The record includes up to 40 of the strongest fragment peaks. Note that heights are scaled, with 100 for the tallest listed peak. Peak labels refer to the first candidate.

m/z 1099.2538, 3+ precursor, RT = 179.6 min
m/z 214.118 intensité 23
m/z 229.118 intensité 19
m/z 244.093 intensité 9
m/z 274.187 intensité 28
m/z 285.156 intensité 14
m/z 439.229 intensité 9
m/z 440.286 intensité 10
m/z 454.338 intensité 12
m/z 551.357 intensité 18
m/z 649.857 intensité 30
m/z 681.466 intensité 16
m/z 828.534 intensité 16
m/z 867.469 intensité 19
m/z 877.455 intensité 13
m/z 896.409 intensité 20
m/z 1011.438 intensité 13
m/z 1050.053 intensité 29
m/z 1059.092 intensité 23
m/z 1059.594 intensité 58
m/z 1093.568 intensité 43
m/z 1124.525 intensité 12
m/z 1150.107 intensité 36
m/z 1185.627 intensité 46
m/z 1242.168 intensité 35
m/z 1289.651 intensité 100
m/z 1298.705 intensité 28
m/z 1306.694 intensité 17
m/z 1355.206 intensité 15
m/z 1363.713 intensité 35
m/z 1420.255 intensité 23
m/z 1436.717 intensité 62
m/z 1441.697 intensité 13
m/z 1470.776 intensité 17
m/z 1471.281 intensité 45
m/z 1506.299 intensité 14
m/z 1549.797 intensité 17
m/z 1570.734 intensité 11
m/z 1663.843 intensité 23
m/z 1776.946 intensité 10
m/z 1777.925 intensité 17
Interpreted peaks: 274.19 is y2+; 1298.71 is y11+; 649.86 is y11++; 1050.05 is y19++; 1093.57 is y20++; 1150.11 is y21++; 1185.63 is y22++; 1242.17 is y23++; 1306.69 is y24++; 1363.71 is y25++; 1420.26 is y26++; 1506.30 is y28++; 214.12 is b3+; 285.16 is b4+; 1470.78 is b16+; 867.47 is y7-NH3+; 1355.21 is y25-NH3++; 439.23 is b6-H2O+; 244.09 is int(NE)
Call: GGVAATLNELALSSSVGIELDEATIPVREEVR
Probability correct: 90%
Modifications: none | Elemental formula: C141H239N39O51 | Explained intensity: 47% | Bonds covered: 13 of 31 | Measured neutral mass: 3294.740 Da | Order not shown by the fragments: G1-V3, A5-T6, S14-V16, G17-D21, E22-E30, V31-R32
Probable co-eluting peptide: VELDGLEGFLIDASADETFR (2+), giving 229.12 is b2+; 896.41 is y8+; 1011.44 is y9+; 1124.53 is y10+; 1441.70 is y13+; 1570.73 is y14+

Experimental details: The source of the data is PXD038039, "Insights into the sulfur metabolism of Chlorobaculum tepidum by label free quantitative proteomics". The sample derives from Chlorobaculum tepidum TLS. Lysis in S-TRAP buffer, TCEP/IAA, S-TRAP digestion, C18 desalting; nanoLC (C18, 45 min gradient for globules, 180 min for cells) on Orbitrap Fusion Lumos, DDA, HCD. The sample: material: whole cell lysate; time: 40 hours post incubation. Cleavage enzyme: trypsin. Fragmentation mode: HCD.